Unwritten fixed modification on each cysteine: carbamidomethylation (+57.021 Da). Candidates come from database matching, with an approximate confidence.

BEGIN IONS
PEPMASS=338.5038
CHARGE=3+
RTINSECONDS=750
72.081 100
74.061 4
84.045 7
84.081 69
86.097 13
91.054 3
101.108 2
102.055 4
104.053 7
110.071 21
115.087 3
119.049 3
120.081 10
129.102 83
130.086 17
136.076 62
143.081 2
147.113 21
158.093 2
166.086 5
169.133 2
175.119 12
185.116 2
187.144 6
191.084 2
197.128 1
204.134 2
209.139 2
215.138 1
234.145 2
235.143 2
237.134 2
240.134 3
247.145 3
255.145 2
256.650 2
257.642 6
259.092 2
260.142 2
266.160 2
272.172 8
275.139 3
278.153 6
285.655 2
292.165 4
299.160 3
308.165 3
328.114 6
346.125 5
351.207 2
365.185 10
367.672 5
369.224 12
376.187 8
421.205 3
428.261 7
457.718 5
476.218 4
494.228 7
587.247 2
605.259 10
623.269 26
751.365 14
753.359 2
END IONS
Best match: VYKEESMK (99%)
Modified residues: none | Chemical formula: C44H72N10O15S | Monoisotopic mass: 1012.4899 Da | Intensity explained: 76% | Cleavages seen: 7 of 7 | Protein: Large ribosomal subunit protein uL5 (MEDL_13007, A0A8S3QSS3) | Residues: 147-154 | Taxon: Mytilus edulis | Neutral mass: 1012.490 Da | Order not fixed by the main ion series: none
Ions assigned: 147.113 -> y1, 74.061 -> y1(2+), 278.153 -> y2, 365.185 -> y3, 494.228 -> y4, 623.269 -> y5, 751.365 -> y6, 376.187 -> y6(2+), 457.718 -> y7(2+), 129.102 -> y1-H2O, 130.086 -> y1-NH3, 260.142 -> y2-H2O, 476.218 -> y4-H2O, 605.259 -> y5-H2O, 367.672 -> y6-NH3(2+), 235.143 -> a2, 259.092 -> int. EE, 292.165 -> int. YK, 328.114 -> int. EES-H2O, 346.125 -> int. EES, 421.205 -> int. YKE, 72.081 -> immonium V, 84.045 -> immonium E-H2O, 84.081 -> immonium K-NH3, 101.108 -> immonium K, 102.055 -> immonium E, 104.053 -> immonium M, 136.076 -> immonium Y

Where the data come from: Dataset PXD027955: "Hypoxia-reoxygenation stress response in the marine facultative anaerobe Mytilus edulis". Sample from Mytilus edulis. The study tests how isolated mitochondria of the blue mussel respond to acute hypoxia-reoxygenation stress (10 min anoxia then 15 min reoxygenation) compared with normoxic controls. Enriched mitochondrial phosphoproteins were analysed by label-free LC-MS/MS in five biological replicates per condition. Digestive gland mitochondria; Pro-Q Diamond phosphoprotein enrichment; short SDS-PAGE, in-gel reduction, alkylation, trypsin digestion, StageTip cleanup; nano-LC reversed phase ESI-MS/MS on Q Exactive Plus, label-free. Recorded for this sample: material: digestive gland mitochondria; extract: phosphoprotein enrichment; treatment: normoxic control. The peptides result from digestion with trypsin.